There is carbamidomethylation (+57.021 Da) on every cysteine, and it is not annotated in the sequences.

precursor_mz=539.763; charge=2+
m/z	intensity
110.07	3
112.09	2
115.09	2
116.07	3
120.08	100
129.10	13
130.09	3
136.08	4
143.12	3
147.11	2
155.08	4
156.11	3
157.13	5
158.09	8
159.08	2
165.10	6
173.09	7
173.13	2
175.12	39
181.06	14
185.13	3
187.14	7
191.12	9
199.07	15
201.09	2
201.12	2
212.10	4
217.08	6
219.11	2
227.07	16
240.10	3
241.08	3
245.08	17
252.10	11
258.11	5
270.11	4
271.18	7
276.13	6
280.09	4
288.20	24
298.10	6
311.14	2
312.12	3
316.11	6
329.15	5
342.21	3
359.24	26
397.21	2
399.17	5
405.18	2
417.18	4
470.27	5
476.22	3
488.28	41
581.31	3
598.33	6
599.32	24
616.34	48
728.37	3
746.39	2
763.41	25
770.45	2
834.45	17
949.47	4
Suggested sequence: EDAFQEAIR (99%)
Calculated mass: 1077.5091 Da
Backbone bonds with an ion: 8 of 8
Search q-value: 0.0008
Taxon: Mus musculus
Neutral mass: 1077.511 Da
Residues whose order the peaks leave open: none
Annotated peaks: y1 = 175.12, y2 = 288.20, y3 = 359.24, y4 = 488.28, y5 = 616.34, y6 = 763.41, y7 = 834.45, y8 = 949.47, b2 = 245.08, b3 = 316.11, y1-NH3 = 158.09, y2-NH3 = 271.18, y3-NH3 = 342.21, y4-H2O = 470.27, y5-H2O = 598.33, y5-NH3 = 599.32, y6-NH3 = 746.39, b2-H2O = 227.07, b3-H2O = 298.10, a2 = 217.08, internal AI-CO = 157.13, internal EA-CO = 173.09, internal AI = 185.13, internal AF-CO = 191.12, internal EA = 201.09, internal AF = 219.11, internal QE-H2O = 240.10, internal QE = 258.11, internal FQ = 276.13, internal QEA-H2O = 311.14, internal QEA = 329.15, internal FQE = 405.18, internal AFQE = 476.22, imm R-NH3 = 112.09, imm F = 120.08

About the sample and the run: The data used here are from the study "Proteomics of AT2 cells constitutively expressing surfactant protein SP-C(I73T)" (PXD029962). Source organism: Mus musculus. Experimental condition: strain: C57BL/6J; material: isolated lung alveolar type 2 cells; genotype: Sftpc I73T knock-in (I73T/CreERT). Cleavage enzyme: trypsin. Precursors were fragmented using HCD; instrument: Q Exactive HF.